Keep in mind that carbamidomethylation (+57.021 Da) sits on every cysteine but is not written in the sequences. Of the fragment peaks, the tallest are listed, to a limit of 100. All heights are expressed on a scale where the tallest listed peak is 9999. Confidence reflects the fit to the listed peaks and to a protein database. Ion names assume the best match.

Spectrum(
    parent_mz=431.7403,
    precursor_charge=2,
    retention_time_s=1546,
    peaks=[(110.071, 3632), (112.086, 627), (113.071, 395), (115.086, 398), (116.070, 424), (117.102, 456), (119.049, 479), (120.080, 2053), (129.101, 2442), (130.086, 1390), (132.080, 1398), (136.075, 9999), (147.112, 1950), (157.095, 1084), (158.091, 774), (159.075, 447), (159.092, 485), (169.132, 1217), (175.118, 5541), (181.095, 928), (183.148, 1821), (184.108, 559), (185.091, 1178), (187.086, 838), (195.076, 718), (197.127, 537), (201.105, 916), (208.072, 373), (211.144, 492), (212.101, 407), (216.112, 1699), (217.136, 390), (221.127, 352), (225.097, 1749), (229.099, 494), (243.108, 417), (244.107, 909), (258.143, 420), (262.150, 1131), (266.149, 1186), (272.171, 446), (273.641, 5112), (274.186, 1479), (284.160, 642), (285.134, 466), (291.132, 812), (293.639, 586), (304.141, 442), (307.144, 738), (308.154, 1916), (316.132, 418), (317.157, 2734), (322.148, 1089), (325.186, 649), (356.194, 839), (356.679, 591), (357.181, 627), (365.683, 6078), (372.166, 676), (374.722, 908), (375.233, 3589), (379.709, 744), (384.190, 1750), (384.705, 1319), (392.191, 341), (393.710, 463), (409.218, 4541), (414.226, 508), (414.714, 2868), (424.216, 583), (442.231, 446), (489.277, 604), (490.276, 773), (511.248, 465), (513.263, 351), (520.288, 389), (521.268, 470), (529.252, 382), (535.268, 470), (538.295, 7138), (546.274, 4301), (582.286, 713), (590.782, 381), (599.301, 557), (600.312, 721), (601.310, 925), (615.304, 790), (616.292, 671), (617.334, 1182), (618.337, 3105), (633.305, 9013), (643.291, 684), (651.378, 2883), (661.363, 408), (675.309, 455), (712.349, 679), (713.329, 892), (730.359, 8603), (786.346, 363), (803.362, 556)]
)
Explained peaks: y1 at 175.118, y2 at 274.186, y3 at 375.233, y4 at 538.295, y5 at 651.378, y6^2+ at 374.722, b2 at 212.101, b3 at 325.186, y1-NH3 at 158.091, y4-H2O at 520.288, y4-NH3 at 521.268, b2-NH3 at 195.076, a2 at 184.108, imm. R-NH3 at 112.086, imm. Y at 136.075
Best candidate: NPIYTVR, 99%
Mods: none
Molecular formula: C39H63N11O11
Theoretical neutral mass: 861.4709 Da
Error: -5.6 ppm
Backbone bonds with an ion: 6 of 6
From protein: Disks large homolog 5 (DLG5, Q8TDM6)
Location: 1194-1200
Species: Homo sapiens
Neutral mass: 861.466 Da

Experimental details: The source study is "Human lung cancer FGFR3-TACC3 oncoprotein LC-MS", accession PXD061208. The specimen is from Homo sapiens. Sample conditions: strain: A549; material: cell lysate immunoprecipitate; extract: anti-FLAG immunoprecipitation. Protein digestion was performed with trypsin. Fragmentation: HCD; instrument: Orbitrap Exploris 480.